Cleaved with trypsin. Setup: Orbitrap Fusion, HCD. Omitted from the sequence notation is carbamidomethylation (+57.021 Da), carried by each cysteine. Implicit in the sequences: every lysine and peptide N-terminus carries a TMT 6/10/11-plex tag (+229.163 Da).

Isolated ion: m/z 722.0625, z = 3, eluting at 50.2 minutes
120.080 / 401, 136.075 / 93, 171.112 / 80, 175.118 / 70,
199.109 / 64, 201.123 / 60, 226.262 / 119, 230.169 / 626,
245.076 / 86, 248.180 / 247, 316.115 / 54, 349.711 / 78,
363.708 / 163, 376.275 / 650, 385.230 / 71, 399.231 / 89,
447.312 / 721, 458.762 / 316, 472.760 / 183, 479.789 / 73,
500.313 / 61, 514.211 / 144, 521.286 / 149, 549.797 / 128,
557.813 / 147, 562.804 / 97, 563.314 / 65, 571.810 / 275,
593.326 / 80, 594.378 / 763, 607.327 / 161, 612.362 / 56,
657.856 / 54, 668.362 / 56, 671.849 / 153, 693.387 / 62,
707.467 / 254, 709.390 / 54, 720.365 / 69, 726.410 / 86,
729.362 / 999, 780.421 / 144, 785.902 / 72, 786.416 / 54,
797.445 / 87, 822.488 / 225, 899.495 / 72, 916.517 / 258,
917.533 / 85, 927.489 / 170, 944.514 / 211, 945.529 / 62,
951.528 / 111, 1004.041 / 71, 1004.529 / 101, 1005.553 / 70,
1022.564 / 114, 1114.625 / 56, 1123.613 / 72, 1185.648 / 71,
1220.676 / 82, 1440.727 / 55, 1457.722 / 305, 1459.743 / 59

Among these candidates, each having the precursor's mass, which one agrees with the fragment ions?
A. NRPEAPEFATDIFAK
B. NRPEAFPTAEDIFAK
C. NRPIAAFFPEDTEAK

B. A count of matched b and y ions gives 14 for A, 23 for B and 3 for C.

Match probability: 99%
Marked peaks: 376.275 y1 | 447.312 y2 | 594.378 y3 | 707.467 y4 | 822.488 y5 | 951.528 y6 | 1022.564 y7 | 1123.613 y8 | 1220.676 y9 | 500.313 b2 | 726.410 b4 | 363.708 b4^2 | 797.445 b5 | 399.231 b5^2 | 944.514 b6 | 472.760 b6^2 | 521.286 b7^2 | 571.810 b8^2 | 607.327 b9^2 | 671.849 b10^2 | 1457.722 b11 | 729.362 b11^2 | 785.902 b12^2 | 1005.553 y7-17 | 709.390 b4-17 | 780.421 b5-17 | 927.489 b6-17 | 562.804 b8-18^2 | 720.365 b11-18^2 | 916.517 a6 | 171.112 int(PT-28) | 199.109 int(PT) | 245.076 int(ED) | 316.115 int(AED) | 514.211 int(PTAED) | 120.080 immonium F | 230.169 tag ion